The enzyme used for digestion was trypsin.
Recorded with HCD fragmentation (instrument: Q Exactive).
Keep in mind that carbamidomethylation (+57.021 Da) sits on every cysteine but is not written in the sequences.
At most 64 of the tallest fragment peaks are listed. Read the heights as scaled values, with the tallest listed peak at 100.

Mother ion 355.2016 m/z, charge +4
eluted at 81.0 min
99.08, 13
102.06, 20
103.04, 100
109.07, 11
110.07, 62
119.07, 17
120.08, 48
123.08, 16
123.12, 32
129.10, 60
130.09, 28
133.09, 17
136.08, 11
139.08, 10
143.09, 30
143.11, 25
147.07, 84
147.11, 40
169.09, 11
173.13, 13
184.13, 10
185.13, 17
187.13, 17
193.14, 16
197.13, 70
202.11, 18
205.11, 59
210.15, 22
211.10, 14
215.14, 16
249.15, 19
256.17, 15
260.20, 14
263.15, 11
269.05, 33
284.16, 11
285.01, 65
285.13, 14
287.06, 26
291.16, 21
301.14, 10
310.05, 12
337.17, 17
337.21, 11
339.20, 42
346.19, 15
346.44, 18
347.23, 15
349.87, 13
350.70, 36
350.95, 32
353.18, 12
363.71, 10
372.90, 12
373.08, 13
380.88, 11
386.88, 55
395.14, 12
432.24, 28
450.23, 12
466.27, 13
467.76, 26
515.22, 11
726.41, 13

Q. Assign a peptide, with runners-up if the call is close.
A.
  QLELAHLEHSLK | almost certain, 99%

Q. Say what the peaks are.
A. 102.06 is immonium E, 110.07 is immonium H, 129.10 is y1-H2O, 130.09 is y1-NH3, 147.11 is y1, 260.20 is y2, 347.23 is y3, 349.87 is y9 3+, 350.70 is parent-H2O 4+, 350.95 is parent-NH3 4+, 353.18 is b3-H2O, 363.71 is y6 2+, 432.24 is y7 2+, 466.27 is b4-H2O, 467.76 is b8 2+, 726.41 is y6